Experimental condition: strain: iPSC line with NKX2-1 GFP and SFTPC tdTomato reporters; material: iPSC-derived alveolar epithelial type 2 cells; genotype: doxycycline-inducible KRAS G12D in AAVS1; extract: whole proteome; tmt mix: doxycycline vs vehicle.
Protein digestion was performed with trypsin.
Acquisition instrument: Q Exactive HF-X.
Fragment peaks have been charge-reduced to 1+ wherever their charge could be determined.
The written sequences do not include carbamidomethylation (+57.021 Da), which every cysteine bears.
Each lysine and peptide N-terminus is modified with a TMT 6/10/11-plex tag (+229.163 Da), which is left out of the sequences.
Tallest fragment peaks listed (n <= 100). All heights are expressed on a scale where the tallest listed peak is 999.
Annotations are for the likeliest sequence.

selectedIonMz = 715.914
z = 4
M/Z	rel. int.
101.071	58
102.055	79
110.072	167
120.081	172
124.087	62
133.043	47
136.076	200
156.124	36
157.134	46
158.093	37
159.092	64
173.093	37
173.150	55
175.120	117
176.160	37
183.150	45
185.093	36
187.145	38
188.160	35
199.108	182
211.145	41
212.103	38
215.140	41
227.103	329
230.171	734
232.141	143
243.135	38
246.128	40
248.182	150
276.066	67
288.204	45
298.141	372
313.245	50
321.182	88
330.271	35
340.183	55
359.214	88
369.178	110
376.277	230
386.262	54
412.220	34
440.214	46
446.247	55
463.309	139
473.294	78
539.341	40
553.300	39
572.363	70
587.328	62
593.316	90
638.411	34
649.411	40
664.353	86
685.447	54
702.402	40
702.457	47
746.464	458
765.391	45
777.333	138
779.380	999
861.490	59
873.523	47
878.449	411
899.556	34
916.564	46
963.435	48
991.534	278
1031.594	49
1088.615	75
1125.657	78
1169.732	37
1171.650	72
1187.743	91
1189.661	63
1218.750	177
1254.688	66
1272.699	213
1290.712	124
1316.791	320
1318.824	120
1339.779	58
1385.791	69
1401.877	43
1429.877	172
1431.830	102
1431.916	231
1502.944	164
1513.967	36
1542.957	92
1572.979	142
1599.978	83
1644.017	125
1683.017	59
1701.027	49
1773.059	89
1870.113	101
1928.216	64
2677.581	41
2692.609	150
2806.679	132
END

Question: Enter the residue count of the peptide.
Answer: Peptide length = 21 residues.

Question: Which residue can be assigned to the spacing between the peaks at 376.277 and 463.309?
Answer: Observed 87.032, residue mass 87.032, matched to serine (S).

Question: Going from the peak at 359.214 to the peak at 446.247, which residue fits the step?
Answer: Gap of 87.033 observed, consistent with residue mass 87.032 for serine (S).

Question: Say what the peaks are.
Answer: imm(E) (102.055), imm(F) (120.081), intact tag (230.171), internal PEA (298.141), b1 (359.214), internal PEAA (369.178), y1 (376.277), internal PEAAA (440.214), b2 (446.247), y2 (463.309), internal PEAAAL (553.300), internal VKD (572.363), b3 (593.316), y4 (649.411), b4 (664.353), internal LVKD (685.447), y5 (746.464), b5 (779.380), y6 (861.490), b6 (878.449), b7 (991.534), y18-H2O^2 (1125.657), y7 (1218.750), y11 (1572.979), y12 (1644.017), y13 (1773.059), y14 (1870.113)

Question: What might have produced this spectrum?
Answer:
1) ESFADVLPEAAALVKDPSVSK, probability 99%